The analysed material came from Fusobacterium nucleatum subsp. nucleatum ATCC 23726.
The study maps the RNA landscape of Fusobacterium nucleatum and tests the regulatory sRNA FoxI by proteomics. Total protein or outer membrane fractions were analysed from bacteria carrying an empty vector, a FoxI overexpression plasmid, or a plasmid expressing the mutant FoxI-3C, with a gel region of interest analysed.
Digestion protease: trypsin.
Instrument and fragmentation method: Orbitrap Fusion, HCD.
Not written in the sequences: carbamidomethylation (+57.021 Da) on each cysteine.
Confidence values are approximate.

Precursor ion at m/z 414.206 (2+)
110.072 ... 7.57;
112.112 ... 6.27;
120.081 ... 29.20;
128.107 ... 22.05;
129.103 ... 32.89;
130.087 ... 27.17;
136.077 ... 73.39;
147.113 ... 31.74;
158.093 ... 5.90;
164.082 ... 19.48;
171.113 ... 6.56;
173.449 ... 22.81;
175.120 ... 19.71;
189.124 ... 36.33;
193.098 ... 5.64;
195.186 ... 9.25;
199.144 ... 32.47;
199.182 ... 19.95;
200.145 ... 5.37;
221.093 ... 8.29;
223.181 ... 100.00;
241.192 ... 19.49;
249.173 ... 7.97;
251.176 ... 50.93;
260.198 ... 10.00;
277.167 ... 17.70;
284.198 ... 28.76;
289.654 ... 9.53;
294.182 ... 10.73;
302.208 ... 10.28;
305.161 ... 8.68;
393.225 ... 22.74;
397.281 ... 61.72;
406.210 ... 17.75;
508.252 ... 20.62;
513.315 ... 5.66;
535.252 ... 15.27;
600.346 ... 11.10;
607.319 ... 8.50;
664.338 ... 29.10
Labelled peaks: 175.120 [y1 +R], 393.225 [y3 +AF], 508.252 [y4 +D], 607.319 [y5 +V], 664.338 [y6 +G], 221.093 [b2 +YG], 158.093 [y1-NH3], 305.161 [y2-NH3], 193.098 [a2], 120.081 [imm(F)], 136.077 [imm(Y)]
ID: YGVDAFR
Assignment confidence: 0.99
Modifications: none
Chemical formula: C38H54N10O11
Theoretical neutral mass: 826.3974 Da
Cleavages seen: 5 of 6
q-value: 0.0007
Species: Fusobacterium nucleatum
Neutral mass: 826.397 Da